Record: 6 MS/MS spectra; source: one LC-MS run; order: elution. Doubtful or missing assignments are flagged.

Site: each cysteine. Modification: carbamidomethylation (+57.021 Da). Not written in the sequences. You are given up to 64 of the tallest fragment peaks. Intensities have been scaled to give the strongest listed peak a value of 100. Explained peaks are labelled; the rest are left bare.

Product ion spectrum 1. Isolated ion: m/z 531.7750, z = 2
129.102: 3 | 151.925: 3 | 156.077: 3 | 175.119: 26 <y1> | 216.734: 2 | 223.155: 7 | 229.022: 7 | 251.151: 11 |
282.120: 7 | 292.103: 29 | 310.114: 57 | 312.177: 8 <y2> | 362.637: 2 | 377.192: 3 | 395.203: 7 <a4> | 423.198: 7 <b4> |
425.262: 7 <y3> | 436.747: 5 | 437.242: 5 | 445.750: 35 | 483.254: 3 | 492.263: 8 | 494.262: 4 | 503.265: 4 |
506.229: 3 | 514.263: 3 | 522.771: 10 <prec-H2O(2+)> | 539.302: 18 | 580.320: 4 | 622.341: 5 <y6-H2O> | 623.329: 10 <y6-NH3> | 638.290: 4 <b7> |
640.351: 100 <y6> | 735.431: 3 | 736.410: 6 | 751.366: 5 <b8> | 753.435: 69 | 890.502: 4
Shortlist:
* HGEVGSALHR, probability 90%

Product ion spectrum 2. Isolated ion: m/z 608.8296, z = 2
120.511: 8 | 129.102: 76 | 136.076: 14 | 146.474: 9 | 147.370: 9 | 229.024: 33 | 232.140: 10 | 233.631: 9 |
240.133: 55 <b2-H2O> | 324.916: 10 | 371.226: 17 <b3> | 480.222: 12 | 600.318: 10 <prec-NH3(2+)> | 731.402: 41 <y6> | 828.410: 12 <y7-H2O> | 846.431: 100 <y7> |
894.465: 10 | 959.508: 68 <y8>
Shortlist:
* KELDQVISER, probability 90%

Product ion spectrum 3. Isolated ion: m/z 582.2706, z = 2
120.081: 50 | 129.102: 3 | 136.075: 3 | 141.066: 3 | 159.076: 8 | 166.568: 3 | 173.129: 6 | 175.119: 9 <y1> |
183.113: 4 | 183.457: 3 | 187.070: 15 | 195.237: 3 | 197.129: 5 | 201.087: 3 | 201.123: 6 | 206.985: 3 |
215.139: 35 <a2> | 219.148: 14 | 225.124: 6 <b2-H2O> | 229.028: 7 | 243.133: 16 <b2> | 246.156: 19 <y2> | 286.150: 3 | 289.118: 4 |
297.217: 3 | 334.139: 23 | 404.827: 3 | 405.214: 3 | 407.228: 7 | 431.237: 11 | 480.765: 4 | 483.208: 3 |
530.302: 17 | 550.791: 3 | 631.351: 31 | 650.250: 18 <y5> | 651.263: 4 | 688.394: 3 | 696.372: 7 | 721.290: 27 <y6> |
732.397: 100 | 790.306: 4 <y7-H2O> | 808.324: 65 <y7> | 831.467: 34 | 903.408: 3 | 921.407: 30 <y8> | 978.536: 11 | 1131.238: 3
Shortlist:
* ELLSACEDAR, probability 99%
Another precursor seems to contribute: GEFVTTVQQR (2+, m/z 582.80): 187.07: b2 | 334.14: b3 | 431.24: y3 | 530.30: y4 | 631.35: y5 | 732.40: y6 | 831.47: y7 | 978.54: y8

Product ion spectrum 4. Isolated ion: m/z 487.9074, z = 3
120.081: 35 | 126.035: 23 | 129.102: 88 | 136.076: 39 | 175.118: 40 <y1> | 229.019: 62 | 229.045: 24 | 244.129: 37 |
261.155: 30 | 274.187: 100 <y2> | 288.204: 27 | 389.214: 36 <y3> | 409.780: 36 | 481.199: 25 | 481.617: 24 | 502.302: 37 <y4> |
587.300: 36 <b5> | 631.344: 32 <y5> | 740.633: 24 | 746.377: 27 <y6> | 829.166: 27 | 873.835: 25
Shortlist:
* KEETVEDEIDVR, probability 99%

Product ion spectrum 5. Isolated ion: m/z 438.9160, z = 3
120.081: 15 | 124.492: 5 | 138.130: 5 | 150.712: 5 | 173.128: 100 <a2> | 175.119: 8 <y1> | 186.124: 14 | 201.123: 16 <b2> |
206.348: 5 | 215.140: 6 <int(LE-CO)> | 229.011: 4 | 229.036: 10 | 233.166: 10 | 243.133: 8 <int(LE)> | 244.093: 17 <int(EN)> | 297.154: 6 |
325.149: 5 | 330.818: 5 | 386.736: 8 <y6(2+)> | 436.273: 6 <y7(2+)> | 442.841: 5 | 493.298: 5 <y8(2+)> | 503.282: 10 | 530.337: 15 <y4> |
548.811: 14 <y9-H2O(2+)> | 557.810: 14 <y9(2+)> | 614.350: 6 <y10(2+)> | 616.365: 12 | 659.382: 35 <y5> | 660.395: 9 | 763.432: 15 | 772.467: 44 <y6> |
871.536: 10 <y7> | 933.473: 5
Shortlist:
* SLENVLEINKR, probability 99%

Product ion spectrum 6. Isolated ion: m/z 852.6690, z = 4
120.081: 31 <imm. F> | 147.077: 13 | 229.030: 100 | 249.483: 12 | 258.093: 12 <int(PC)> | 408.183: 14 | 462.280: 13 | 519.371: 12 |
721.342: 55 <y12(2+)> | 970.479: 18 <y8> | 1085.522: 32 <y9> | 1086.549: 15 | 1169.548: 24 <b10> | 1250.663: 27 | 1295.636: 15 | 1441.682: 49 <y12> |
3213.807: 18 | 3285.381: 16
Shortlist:
* TGM[+15.9949]LEELHLEPGVVQGLFPCVDELSDIHTR, probability 60%

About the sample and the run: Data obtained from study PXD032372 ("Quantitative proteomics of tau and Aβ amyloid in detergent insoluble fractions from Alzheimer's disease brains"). Species of origin: Homo sapiens. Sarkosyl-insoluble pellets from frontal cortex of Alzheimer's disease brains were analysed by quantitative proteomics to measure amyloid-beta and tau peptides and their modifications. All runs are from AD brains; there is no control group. Experimental condition: material: frontal cortex; clinical group: Alzheimer's disease. The peptides result from digestion with trypsin. Tandem mass spectra were obtained on Orbitrap Eclipse by means of HCD fragmentation.